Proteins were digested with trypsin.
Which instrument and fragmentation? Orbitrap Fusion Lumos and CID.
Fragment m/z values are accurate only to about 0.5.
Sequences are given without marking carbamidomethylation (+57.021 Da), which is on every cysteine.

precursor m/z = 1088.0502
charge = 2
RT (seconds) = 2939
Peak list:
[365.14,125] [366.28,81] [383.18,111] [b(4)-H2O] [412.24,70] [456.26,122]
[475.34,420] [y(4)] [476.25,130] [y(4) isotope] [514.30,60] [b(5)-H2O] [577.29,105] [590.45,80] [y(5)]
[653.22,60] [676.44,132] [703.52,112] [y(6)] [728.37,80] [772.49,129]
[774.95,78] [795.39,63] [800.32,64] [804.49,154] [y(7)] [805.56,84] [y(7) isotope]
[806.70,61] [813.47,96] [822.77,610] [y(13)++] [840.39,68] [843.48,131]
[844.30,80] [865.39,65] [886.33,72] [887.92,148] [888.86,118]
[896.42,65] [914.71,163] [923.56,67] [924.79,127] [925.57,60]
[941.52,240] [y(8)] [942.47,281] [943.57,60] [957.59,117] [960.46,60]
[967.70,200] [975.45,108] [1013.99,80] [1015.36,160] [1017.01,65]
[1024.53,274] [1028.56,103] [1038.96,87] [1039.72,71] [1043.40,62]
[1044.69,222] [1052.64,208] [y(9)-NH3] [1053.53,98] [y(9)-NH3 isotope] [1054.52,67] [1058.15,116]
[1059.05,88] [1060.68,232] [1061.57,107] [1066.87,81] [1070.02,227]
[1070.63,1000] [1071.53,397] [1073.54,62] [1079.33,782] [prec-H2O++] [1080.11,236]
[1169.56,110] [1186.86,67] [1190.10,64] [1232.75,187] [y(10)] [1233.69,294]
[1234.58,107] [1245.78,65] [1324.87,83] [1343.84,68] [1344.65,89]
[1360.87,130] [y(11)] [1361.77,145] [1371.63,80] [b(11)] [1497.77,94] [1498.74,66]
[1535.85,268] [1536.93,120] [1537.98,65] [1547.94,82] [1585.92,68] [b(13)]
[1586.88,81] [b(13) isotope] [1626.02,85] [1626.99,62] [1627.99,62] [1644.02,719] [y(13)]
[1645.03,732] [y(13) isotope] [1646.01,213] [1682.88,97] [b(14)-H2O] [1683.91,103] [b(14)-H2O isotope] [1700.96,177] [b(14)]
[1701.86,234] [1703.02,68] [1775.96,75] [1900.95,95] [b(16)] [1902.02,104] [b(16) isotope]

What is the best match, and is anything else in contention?
1) EISAMPWQYQHTLDSIKK - 99%

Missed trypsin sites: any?
1, C-terminal to K17.

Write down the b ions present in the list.
b11, b13, b14 and b16.

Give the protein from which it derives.
Delta-aminolevulinic acid dehydratase (L860_00420, A0A9X5LVK6), residues 30 to 47.